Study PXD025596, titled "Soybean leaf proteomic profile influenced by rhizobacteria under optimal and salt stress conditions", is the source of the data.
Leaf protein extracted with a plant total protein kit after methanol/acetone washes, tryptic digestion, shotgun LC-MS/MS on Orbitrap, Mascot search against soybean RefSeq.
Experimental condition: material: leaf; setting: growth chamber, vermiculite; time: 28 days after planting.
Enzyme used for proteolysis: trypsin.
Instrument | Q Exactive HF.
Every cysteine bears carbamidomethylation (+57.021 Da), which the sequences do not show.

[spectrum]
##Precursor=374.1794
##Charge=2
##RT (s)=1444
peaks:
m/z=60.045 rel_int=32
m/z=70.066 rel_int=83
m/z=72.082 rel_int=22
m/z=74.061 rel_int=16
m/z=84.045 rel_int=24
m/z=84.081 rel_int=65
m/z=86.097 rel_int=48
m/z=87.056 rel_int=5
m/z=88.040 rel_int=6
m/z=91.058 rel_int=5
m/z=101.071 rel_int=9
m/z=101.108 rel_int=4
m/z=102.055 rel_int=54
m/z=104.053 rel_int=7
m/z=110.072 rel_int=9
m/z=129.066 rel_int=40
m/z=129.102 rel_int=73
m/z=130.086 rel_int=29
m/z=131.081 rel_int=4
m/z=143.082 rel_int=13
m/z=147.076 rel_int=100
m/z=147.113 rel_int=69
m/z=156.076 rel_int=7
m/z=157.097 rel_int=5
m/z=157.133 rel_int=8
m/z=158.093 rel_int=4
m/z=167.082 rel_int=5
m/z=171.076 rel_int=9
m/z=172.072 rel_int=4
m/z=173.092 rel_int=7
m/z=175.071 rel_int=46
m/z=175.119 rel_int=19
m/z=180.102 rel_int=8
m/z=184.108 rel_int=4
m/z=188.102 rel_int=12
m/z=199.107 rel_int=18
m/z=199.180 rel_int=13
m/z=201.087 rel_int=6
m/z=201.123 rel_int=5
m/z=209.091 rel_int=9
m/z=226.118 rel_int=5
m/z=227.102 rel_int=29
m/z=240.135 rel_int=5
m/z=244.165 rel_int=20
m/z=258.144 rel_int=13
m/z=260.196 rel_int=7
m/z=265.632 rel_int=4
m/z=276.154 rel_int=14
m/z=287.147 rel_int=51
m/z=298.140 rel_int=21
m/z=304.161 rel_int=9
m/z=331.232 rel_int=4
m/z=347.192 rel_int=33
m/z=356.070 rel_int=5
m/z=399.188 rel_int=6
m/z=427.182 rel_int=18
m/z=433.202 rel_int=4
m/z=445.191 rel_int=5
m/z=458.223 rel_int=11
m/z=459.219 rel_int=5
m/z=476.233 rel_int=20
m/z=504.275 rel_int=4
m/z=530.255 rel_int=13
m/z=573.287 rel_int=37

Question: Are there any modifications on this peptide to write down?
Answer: None to report.

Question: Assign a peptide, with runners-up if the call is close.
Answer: {"SSPEAEK": "secure"}

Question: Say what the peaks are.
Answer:
a2 147.076
imm P 70.066
y1-H2O 129.102
y1 147.113
imm K-NH3 84.081
imm E 102.055
y5^2 287.147
b2 175.071
y5 573.287
y3 347.192
a1 60.045
y1-NH3 130.086
internal PE 227.102
imm E-H2O 84.045
internal PEA 298.140
y4 476.233
internal PE-CO 199.107
internal PEAE 427.182
y2 276.154
y2-H2O 258.144
y4-H2O 458.223
internal PE-H2O 209.091
internal EA-CO 173.092
internal EA 201.087
imm K 101.108

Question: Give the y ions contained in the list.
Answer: y1, y2, y3, y4 and y5.

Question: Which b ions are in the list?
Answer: b2.

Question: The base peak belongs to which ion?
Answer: mz=147.076; ion=a2; description=the first 2 residues (SS), charge 1+, minus CO

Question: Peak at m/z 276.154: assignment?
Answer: m/z 276.154 corresponds to y2, i.e. the last 2 residues (EK), charge 1+.